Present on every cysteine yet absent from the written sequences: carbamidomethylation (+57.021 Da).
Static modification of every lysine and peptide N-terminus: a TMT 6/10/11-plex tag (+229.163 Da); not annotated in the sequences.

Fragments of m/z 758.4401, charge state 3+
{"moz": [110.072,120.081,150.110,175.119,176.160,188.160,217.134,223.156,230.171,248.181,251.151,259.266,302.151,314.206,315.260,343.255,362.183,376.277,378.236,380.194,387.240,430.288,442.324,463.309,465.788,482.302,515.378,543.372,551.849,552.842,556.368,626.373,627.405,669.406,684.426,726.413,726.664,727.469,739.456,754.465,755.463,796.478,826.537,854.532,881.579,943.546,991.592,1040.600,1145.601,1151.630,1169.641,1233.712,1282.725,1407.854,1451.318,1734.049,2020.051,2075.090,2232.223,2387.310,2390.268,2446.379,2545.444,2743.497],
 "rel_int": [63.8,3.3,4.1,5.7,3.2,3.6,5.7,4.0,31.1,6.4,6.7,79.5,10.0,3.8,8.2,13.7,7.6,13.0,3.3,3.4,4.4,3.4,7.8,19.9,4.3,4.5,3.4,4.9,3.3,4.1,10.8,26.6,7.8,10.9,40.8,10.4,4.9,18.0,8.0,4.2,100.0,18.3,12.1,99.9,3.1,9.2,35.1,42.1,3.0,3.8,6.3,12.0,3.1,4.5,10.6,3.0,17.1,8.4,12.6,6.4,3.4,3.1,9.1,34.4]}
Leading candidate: LVNAGAVHLEPFGIYSK
Confidence in the match: 99%
Modifications: only the fixed ones
Molecular formula: C101[13C]8H171N23[15N]2O27
Calculated monoisotopic mass: 2272.2985 Da
Intensity explained: 69%
From protein: Methionine-binding lipoprotein MetQ (metQ, O32167)
Protein positions: 103-119
Measured neutral mass: 2272.298 Da
Order taken from the database: none
Labelled peaks: 110.072: imm(H); 120.081: imm(F); 223.156: y2-H2O^2; 230.171: intact tag; 251.151: internal HL; 302.151: internal PFG; 315.260: a1; 343.255: b1; 362.183: internal HLE-H2O; 376.277: y1; 380.194: internal HLE; 442.324: b2; 463.309: y2; 552.842: b9^2; 556.368: b3; 626.373: y3; 627.405: b4; 684.426: b5; 727.469: a6; 739.456: y4; 755.463: b6; 796.478: y5; 826.537: a7; 854.532: b7; 943.546: y6; 991.592: b8; 1040.600: y7; 1151.630: y8-H2O; 1169.641: y8; 1233.712: b10; 1282.725: y9

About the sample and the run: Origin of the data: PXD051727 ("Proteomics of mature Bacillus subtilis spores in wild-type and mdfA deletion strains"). The sample under study is from Bacillus subtilis PY79. Experimental condition: strain: PY79; material: mature spores; extract: high pH reversed-phase peptide fraction; fraction: 7. Peptides were produced with trypsin as the protease. Spectra were acquired on Orbitrap Fusion.